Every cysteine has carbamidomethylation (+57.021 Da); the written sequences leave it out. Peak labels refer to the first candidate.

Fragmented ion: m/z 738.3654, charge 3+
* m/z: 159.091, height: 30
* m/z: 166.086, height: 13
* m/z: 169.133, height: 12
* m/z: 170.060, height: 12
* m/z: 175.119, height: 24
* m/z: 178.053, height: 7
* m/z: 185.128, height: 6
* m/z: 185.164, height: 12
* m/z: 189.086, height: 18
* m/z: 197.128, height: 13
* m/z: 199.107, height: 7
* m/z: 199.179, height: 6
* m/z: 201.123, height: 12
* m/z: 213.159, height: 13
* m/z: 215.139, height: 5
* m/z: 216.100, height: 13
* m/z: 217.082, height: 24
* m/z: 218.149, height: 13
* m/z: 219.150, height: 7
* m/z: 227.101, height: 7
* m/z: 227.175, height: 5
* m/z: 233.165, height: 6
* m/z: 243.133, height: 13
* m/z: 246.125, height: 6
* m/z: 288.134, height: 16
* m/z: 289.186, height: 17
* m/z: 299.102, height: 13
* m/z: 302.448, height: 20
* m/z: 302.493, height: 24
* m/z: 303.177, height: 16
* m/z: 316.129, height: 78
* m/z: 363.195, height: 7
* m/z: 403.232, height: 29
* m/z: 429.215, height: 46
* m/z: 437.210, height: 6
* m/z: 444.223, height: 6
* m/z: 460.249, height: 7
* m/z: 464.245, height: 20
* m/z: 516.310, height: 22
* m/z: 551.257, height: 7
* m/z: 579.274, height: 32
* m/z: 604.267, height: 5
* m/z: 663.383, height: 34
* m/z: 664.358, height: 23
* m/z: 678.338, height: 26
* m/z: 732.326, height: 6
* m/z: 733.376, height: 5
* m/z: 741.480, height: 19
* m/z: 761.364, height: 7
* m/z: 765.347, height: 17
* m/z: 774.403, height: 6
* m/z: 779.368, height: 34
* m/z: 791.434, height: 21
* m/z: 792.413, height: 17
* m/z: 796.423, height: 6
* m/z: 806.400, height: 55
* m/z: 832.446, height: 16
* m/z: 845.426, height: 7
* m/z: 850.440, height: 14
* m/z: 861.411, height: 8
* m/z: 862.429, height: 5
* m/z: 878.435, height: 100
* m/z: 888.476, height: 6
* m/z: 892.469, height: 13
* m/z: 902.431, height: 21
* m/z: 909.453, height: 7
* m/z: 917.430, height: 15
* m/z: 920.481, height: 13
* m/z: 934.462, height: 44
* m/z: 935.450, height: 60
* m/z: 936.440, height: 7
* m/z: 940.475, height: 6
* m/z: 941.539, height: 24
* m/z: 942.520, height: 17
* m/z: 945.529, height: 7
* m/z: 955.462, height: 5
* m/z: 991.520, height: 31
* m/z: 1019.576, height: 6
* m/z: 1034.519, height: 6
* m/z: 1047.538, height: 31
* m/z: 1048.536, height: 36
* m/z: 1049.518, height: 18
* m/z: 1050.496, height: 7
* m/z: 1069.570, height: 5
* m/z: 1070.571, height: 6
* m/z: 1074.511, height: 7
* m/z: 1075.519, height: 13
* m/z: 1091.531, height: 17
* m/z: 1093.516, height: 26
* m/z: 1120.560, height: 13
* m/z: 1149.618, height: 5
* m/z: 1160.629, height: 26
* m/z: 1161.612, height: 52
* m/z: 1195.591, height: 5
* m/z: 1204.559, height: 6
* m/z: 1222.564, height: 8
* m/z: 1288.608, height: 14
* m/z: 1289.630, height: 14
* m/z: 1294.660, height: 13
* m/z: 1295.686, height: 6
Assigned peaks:
m/z 201.123: y2-NH3
m/z 218.149: y2
m/z 289.186: y3
m/z 403.232: y4
m/z 437.210: b4
m/z 516.310: y5
m/z 551.257: b5
m/z 663.383: y6
m/z 761.364: b7-H2O
m/z 779.368: b7
m/z 850.440: a8
m/z 861.411: b8-NH3
m/z 878.435: b8
m/z 991.520: b9
m/z 1050.496: y19²⁺
m/z 1093.516: y10
m/z 1120.560: b10
m/z 1204.559: y11-H2O
m/z 1222.564: y11
Assignment: LGEHNIDVLEGN(+0.98)EQ(+0.98)FINAAK
Est. probability: 85%
Other contenders: LGEHNIDVLEGN(+0.98)EQFINAAK with an M+1 precursor, 10%
Calculated mass: 2212.0648 Da; Matched intensity: 23%; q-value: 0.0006; Organism: Sus scrofa; Measured neutral mass: 2212.074 Da

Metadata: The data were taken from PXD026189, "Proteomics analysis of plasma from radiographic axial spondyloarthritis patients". organism=Homo sapiens. Sample conditions: material: depleted plasma; treatment: adalimumab; clinical group: axial spondyloarthritis, non-responder. Digested with trypsin. Mass spectrometer used: Q Exactive HF.